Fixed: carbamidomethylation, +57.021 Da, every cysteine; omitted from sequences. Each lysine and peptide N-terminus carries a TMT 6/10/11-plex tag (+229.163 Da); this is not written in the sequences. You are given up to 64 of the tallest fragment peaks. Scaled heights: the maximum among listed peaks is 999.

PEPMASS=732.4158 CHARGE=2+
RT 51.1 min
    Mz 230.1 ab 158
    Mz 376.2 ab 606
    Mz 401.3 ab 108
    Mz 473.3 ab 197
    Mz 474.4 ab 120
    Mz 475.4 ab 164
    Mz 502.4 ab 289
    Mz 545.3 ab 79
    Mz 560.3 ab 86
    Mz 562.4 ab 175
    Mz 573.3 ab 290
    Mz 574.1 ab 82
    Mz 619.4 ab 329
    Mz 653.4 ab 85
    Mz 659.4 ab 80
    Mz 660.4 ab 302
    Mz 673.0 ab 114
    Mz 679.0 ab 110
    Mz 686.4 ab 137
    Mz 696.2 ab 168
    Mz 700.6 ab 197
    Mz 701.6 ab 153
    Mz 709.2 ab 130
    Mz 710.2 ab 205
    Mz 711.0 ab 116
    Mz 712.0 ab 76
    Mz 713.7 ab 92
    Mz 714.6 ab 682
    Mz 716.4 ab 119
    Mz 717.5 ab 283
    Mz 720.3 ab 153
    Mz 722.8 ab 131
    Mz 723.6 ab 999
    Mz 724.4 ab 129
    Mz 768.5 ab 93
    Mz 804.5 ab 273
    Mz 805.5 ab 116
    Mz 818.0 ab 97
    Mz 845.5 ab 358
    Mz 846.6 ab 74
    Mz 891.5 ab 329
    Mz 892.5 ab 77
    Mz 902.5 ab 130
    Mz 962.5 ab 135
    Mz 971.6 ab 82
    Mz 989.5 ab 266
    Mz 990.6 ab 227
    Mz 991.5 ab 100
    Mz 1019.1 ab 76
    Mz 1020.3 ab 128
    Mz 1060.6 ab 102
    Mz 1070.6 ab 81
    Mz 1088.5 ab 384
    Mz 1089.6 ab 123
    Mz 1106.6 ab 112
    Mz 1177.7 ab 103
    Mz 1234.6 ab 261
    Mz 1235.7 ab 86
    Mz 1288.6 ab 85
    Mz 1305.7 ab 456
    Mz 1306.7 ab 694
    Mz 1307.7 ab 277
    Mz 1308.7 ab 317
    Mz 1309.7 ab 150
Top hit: GGGTASGQGSVK
Chance of being right: 99%
Modified residues: only the fixed ones
Formula: C55[13C]8H108N16[15N]2O21
Intensity explained: 46%
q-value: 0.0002
Source protein: Mediator of RNA polymerase II transcription subunit 13-like (MED13L, Q71F56)
Location: 1062-1073
Taxon: Homo sapiens
Precursor neutral mass: 1462.817 Da
Residues the ladder does not order: G7-Q8
Assignments:
376.2: y1
401.3: b3
475.4: y2
502.4: b4
562.4: y3
573.3: b5
619.4: y4
660.4: b6
723.6: prec-H2O^2+
804.5: y6
805.5: y6 iso1
845.5: b8
846.6: b8 iso1
891.5: y7
892.5: y7 iso1
902.5: b9
962.5: y8
971.6: b10-H2O
989.5: b10
1060.6: a11
1070.6: b11-H2O
1088.5: b11
1089.6: b11 iso1
1177.7: y11

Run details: Biological source: Homo sapiens. Protein digestion was performed with trypsin. The instrument was Orbitrap Fusion, and the fragmentation method was CID. MS2 resolution: low (0.5 m/z tolerance).